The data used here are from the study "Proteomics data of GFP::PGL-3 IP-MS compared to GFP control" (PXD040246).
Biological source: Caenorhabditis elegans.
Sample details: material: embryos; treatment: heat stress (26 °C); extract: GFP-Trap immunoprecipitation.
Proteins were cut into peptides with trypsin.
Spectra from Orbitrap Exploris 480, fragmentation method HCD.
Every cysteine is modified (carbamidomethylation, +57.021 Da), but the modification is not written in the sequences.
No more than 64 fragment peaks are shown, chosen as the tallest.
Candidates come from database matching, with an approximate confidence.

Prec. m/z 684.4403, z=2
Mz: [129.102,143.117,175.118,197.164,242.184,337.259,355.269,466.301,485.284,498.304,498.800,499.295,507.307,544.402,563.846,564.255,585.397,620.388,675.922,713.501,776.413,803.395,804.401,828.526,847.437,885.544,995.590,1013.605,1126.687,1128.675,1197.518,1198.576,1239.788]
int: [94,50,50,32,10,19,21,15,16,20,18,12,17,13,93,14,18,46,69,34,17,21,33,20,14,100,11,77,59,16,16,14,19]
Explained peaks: y(1) +R = 175.118, y(5) = 585.397, y(6) +K = 713.501, y(7) +D = 828.526, y(8) +G = 885.544, y(9) +Q = 1013.605, y(9)++ = 507.307, y(10) +L = 1126.687, y(10)++ = 563.846, y(11) +L = 1239.788, y(11)++ = 620.388, b(2) +KL = 242.184, b(3) +L = 355.269, y(9)-H2O = 995.590, y(9)-H2O++ = 498.304, y(9)-NH3++ = 498.800, b(3)-H2O = 337.259, b(4)-NH3 = 466.301, parent-NH3++ = 675.922
Possible identities:
- KLLQGDKVVVLR (confidence 99%)
Elemental formula: C62H114N18O16; Monoisotopic mass: 1366.8660 Da; Matched intensity: 66%; Backbone bonds with an ion: 8 of 11; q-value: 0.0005; Protein match: Large ribosomal subunit protein uL13 (rpl-13A, Q27389); Residues: 27-38